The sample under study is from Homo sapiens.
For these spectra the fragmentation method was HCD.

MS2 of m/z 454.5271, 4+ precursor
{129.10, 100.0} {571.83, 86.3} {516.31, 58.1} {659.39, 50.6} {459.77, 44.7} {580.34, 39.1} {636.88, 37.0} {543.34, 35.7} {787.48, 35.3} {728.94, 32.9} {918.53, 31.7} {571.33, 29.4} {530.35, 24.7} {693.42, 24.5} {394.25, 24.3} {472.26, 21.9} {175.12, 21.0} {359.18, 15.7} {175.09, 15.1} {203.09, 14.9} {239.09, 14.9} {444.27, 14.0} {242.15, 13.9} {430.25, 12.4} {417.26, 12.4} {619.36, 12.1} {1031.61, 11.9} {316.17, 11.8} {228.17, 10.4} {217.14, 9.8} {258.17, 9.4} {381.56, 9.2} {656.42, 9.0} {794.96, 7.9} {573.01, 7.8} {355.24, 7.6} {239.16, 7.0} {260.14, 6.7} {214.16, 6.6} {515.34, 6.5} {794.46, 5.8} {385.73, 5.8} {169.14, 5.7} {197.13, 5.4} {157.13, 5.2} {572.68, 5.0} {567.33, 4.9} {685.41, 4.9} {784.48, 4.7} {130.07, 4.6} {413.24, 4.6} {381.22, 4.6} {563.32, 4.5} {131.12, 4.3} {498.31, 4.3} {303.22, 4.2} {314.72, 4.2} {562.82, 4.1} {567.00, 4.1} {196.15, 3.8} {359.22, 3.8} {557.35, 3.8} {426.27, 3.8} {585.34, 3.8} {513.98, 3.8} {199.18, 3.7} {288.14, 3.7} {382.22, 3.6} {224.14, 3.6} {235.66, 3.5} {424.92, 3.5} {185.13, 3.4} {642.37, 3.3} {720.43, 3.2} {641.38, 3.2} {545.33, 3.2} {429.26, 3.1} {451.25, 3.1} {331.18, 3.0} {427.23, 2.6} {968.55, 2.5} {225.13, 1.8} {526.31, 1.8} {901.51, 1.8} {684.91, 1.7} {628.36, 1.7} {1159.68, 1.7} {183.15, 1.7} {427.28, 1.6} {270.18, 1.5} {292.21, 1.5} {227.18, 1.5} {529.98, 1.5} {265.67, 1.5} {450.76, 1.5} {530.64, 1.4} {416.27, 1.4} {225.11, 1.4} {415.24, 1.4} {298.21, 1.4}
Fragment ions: {"571.83": "y9-NH3++", "516.31": "y8++", "659.39": "y5", "459.77": "y7++", "580.34": "y9++", "636.88": "y10++", "543.34": "b5", "787.48": "y6", "728.94": "y12++", "918.53": "y7", "571.33": "y9-H2O++", "530.35": "y4", "693.42": "y11++", "394.25": "y6++", "175.12": "y1", "175.09": "internal MA-CO", "203.09": "internal MA", "444.27": "internal KMAI", "242.15": "internal LQ", "430.25": "b4", "417.26": "y3", "1031.61": "y8", "316.17": "internal MAI", "228.17": "b2", "656.42": "b6", "794.96": "y13++ 13C", "573.01": "y14+++ 13C", "355.24": "internal ILQ", "260.14": "internal KM", "214.16": "internal LQ-CO", "515.34": "a5", "794.46": "y13++", "385.73": "y6-NH3++", "157.13": "internal AI-CO", "572.68": "y14+++", "784.48": "b7", "303.22": "y2", "359.22": "b3", "199.18": "internal IL-CO", "424.92": "y10+++", "185.13": "internal AI", "642.37": "y5-NH3", "720.43": "y12-NH3++", "641.38": "y5-H2O", "429.26": "b11+++", "451.25": "y7-NH3++", "331.18": "internal KMA", "526.31": "b5-NH3", "901.51": "y7-NH3", "684.91": "y11-NH3++", "628.36": "y10-NH3++", "1159.68": "y9", "227.18": "internal IL", "529.98": "y13+++", "265.67": "y4++", "450.76": "y7-H2O++", "298.21": "internal AIL"}
Leading candidate: VKMAILQIMKELNKR
ID confidence: high
Not ruled out: none in contention
Calculated monoisotopic mass: 1814.0634 Da | Explained intensity: 72% | Backbone bonds with an ion: 14 of 14 | Taxon: Homo sapiens | Measured neutral mass: 1814.079 Da